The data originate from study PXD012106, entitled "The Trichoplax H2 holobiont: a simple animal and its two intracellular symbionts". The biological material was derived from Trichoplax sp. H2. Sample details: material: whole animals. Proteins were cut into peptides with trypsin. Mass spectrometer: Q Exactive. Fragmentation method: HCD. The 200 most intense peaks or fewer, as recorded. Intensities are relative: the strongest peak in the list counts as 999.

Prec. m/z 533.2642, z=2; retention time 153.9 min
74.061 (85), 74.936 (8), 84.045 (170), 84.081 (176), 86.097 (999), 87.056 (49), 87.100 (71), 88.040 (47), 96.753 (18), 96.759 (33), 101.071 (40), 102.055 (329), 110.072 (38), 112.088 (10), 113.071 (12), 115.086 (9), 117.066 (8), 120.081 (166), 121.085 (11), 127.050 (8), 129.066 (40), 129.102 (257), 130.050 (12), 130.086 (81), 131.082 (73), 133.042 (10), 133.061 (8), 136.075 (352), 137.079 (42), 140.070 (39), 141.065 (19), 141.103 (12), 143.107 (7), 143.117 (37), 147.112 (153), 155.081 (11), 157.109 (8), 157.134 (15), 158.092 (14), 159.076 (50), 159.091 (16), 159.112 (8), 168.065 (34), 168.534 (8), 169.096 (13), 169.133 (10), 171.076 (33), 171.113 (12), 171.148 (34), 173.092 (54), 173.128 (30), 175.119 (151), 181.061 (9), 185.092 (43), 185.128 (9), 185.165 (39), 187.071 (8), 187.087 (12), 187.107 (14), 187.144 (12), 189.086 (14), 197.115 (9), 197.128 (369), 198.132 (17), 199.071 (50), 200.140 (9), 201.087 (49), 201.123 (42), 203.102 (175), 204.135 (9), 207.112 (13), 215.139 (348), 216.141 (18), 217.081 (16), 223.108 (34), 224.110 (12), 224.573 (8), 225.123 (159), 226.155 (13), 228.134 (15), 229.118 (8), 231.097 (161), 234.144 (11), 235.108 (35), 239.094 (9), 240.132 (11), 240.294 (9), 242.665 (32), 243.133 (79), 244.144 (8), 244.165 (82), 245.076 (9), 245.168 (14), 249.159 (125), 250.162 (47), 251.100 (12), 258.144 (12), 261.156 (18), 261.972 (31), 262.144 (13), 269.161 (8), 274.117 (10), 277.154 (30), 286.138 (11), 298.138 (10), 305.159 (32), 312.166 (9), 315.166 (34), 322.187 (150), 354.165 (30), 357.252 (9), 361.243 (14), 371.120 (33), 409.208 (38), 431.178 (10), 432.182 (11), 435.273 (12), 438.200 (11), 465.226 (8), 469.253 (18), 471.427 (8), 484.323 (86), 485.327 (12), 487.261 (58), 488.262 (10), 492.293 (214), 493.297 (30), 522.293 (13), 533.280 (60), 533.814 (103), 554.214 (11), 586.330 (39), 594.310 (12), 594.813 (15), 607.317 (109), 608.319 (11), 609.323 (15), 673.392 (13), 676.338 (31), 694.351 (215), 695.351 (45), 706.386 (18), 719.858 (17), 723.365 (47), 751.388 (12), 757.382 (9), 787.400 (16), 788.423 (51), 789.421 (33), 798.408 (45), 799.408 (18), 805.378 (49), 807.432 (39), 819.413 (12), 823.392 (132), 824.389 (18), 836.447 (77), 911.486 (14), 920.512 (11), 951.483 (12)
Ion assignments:
175.12,y1 +R
322.19,y2 +F
435.27,y3 +L
492.29,y4 +G
607.32,y5 +D
694.35,y6 +S
823.39,y7 +E
243.13,b2 +EL
157.11,y1-H2O
158.09,y1-NH3
305.16,y2-NH3
676.34,y6-H2O
805.38,y7-H2O
225.12,b2-H2O
354.17,b3-H2O
102.06,a1
215.14,a2
143.12,int GL-CO
171.11,int GL
189.09,int ES-CO
199.07,int ES-H2O
217.08,int ES
286.14,int DGL
84.05,Imm-E-H2O
86.10,Imm-L/I
88.04,Imm-D
112.09,Imm-R-NH3
120.08,Imm-F
87.10,Imm-L/I isotope
121.09,Imm-F isotope
216.14,a2 isotope
493.30,y4 isotope
608.32,y5 isotope
695.35,y6 isotope
824.39,y7 isotope
Possible sequences:
* ELESDGLFR (confidence 0.99)
Modified residues: none
Formula: C46H72N12O17
Calculated mass: 1064.5138 Da
Error: +0.0 ppm
Matched intensity: 45%
Protein: Methyltransferase domain-containing protein (TRIADDRAFT_61334, B3SAP7)
Position in protein: 40-48
Precursor neutral mass: 1064.514 Da
Order not shown by the fragments: E1-L2